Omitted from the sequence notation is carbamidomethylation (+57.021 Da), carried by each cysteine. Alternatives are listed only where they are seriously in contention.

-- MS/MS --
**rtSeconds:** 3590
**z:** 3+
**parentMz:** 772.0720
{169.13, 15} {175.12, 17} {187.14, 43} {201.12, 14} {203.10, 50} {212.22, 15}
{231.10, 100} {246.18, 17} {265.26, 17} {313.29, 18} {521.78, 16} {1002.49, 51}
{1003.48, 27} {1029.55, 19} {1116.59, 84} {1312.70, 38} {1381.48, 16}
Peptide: TEVDAIMKNPVSGEDQQLLVK
Assignment confidence: fairly high, 90%
Runners-up: none in contention
Precursor error: +2.4 ppm
Matched intensity: 65%
Bonds covered: 5 of 20
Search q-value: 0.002
Order not shown by the fragments: T1-E2, V3-N9, P10-V11, G13-L19, V20-K21
Fragment assignments: 203.10 a2, 231.10 b2, 246.18 y2, 1002.49 b9, 1029.55 y9, 1116.59 y10, 1312.70 y12

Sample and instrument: Organism(s): Aspergillus brasiliensis CBS 101740. The sample: strain: CBS 101740; material: conidia; treatment: untreated control; dose: 0 J/cm2. Cleavage enzyme: trypsin. Spectra were acquired on Q Exactive HF.